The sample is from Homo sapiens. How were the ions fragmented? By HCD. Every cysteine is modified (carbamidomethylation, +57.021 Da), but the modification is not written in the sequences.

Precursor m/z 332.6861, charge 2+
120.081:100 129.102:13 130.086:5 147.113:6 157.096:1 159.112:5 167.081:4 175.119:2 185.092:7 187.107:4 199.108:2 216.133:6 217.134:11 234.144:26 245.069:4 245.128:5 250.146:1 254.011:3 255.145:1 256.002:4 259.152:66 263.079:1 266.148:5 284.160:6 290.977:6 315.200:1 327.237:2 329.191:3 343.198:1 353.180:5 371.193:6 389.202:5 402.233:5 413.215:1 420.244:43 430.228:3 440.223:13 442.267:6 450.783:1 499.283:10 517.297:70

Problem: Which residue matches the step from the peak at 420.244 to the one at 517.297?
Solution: A difference of 97.053 is observed; it matches proline (P), residue mass 97.053.

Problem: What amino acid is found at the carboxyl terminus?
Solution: Residue: lysine (K).

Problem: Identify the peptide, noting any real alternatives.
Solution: FPSVSK (prob. 0.90)

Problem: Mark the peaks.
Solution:
- y1, 147.11
- y2, 234.14
- y4, 420.24
- y5, 517.30
- y5++, 259.15
- b2, 245.13
- y1-H2O, 129.10
- y1-NH3, 130.09
- y2-H2O, 216.13
- y3-H2O, 315.20
- y4-H2O, 402.23
- y5-H2O, 499.28
- y5-H2O++, 250.15
- b4-H2O, 413.22
- a2, 217.13
- internal-PS-CO, 157.10
- internal-SV-CO, 159.11
- internal-PS-H2O, 167.08
- internal-PS, 185.09
- internal-SV, 187.11
- internal-PSV-H2O, 266.15
- internal-PSV, 284.16
- internal-PSVS, 371.19
- immonium F, 120.08

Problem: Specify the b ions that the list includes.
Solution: b2.